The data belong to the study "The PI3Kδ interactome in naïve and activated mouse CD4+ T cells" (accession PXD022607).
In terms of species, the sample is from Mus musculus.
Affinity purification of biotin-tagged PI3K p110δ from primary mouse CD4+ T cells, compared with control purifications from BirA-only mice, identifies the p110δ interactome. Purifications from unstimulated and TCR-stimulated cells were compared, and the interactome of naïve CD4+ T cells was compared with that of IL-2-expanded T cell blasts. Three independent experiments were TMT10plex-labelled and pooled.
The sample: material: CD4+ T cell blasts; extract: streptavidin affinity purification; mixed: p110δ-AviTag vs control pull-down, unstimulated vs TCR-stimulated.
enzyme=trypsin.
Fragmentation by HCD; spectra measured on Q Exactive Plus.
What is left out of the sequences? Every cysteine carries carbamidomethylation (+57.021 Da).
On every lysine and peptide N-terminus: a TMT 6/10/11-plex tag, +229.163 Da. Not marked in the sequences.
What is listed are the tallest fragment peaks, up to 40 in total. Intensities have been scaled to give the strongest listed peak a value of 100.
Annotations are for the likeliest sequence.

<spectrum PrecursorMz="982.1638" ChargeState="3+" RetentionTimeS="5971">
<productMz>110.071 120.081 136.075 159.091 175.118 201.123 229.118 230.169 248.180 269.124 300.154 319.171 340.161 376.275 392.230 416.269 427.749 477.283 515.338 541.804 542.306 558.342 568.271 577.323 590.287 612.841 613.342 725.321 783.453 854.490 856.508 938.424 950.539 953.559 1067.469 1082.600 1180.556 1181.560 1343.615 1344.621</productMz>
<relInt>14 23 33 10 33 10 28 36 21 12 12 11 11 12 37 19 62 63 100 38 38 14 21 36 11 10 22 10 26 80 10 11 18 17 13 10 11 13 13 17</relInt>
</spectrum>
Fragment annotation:
immonium Y: 136.075
y1: 175.118
cleaved tag: 230.169
int. PGGG: 269.124
int. AVE: 300.154
y3: 319.171
int. PGGGA: 340.161
b2: 416.269
b3: 515.338
y6-CH4SO: 590.287
y7: 725.321
b7: 783.453
b8: 854.490
y9-CH4SO: 938.424
b9: 953.559
y10-CH4SO: 1067.469
b10: 1082.600
y11-CH4SO: 1180.556
y11-CH4SO iso1: 1181.560
y12-CH4SO: 1343.615
y12-CH4SO iso1: 1344.621
Possible identities:
  SVVPGGGAVEAALSIYLENYATSM(+15.99)GSR: fairly high, 90%
Modified residues: oxidation on M24
Error: -5.3 ppm
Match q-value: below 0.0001
Protein's organism: Mus musculus
Observed mass: 2943.470 Da
Order not shown by the fragments: S1-V2, P4-G7, A11-Y20, A21-M24, G25-S26